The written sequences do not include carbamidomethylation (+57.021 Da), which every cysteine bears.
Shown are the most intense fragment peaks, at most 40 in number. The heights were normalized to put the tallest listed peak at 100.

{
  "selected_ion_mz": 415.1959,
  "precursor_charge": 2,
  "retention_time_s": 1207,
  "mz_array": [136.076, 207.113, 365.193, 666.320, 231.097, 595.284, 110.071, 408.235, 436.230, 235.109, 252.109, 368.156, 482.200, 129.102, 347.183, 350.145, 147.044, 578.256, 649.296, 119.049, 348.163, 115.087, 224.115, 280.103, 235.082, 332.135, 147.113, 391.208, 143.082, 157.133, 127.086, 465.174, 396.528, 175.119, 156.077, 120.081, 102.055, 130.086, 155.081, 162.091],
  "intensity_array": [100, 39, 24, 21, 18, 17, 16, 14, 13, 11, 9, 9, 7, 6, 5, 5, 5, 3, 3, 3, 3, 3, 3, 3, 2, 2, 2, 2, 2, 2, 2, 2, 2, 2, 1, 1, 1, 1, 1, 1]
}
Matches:
1. YALNHPD (prob. 0.99)
Elemental formula: C37H52N10O12 | Calculated monoisotopic mass: 828.3766 Da | Backbone bonds with an ion: 5 of 6 | Neutral mass: 828.377 Da | Stretches of unproven order: P6-D7
Identified fragments:
* 110.071 = imm. H
* 136.076 = imm. Y
* 207.113 = a2
* 224.115 = int(NH-CO)
* 231.097 = y2
* 235.109 = b2
* 252.109 = int(NH)
* 350.145 = y3-H2O
* 365.193 = int(LNH)
* 368.156 = y3
* 436.230 = int(ALNH)
* 465.174 = y4-NH3
* 482.200 = y4
* 578.256 = y5-NH3
* 595.284 = y5
* 649.296 = y6-NH3
* 666.320 = y6

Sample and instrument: The sample: run type: standard; material: synthetic tryptic peptide pool. The spectra come from Orbitrap Fusion ETD, and fragmentation was by HCD. Sample: chemically synthesised peptides.